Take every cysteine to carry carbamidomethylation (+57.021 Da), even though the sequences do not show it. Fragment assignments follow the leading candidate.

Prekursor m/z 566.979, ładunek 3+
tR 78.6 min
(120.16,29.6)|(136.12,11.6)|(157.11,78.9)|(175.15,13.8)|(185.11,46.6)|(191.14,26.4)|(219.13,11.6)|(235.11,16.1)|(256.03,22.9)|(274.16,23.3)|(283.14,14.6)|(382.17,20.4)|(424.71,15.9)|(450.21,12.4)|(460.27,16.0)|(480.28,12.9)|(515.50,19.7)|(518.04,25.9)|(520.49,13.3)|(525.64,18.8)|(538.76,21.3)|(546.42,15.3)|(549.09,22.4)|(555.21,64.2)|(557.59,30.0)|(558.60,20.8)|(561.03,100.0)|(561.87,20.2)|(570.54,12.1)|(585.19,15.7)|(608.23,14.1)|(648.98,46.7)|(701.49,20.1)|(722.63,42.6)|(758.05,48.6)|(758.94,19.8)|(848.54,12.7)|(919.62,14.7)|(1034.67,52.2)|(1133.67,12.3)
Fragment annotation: y(1) +R 175.15, y(2) +V 274.16, y(6) 701.49, y(7) +F 848.54, y(7)++ 424.71, y(8) +A 919.62, y(8)++ 460.27, y(9) +D 1034.67, y(9)++ 518.04, y(10) +V 1133.67, y(12)++ +FY 722.63, y(13)++ +A 758.05, b(2) +AL 185.11, b(11)++ 585.19, a(2) or y(1)-H2O 157.11, b(3) or y(2)-H2O 256.03, y(11)++ or b(12)++ 648.98, prec-H2O+++ 561.03, Imm-F 120.16, Imm-Y 136.12
Likeliest peptide: ALAFYVDAFGLKEVR
Confidence: 99%
PTMs: none
Theoretical neutral mass: 1697.9141 Da
Intensity explained: 62%
Bonds covered: 10 of 14
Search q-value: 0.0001

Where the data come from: The sample under study is from Methylorubrum extorquens PA1. Recorded for this sample: strain: PA1; material: bacterial cells; setting: in planta (Arabidopsis thaliana phyllosphere). The sample was digested using trypsin. Fragment spectra were generated by HCD and measured on Orbitrap Fusion. Fragment tolerance: 0.5 m/z.